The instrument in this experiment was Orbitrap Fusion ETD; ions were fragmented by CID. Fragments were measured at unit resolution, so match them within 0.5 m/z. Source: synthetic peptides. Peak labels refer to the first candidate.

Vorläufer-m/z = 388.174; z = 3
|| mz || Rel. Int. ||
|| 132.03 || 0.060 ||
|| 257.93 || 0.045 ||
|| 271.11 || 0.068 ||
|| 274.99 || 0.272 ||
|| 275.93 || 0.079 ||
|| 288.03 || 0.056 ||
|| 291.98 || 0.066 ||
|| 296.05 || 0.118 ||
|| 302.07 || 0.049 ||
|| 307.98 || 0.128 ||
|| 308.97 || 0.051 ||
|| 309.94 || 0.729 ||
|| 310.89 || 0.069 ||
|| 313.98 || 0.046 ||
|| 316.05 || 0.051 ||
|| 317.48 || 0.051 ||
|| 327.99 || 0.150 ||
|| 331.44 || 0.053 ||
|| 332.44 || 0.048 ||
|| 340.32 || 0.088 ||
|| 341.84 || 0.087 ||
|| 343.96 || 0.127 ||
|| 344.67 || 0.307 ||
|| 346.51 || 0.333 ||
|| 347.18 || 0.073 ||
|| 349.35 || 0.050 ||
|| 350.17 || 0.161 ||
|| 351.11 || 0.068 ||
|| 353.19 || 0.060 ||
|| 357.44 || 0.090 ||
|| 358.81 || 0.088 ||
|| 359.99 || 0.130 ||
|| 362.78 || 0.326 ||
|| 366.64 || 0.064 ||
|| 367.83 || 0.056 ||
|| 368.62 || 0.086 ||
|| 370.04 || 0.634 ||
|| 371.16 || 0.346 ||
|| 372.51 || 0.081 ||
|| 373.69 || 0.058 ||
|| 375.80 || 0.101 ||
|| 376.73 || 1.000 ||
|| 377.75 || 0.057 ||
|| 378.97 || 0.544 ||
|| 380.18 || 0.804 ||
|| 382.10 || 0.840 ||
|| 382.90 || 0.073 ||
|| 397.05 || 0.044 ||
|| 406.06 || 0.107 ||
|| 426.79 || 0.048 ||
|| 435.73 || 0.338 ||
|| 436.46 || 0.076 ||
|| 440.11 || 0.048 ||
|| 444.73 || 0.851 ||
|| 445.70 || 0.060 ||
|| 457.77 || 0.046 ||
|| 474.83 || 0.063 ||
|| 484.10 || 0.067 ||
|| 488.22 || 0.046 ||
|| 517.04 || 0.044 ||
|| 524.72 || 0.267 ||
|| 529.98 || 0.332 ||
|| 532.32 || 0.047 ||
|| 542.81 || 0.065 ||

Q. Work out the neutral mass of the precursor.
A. Neutral mass = 3 × (m/z − 1.00728) = 1161.500 Da.

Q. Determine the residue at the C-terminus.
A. Residue: arginine (R).

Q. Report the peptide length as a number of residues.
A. Peptide length = 10 residues.

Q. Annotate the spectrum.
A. 347.18 = y3, 344.67 = y6++, 380.18 = y7++, 444.73 = y8++, 524.72 = y9++, 274.99 = b2, 340.32 = b6++

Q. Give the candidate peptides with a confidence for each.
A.
1. NC[Carbamidomethyl]EAFGHTAR, probability 0.99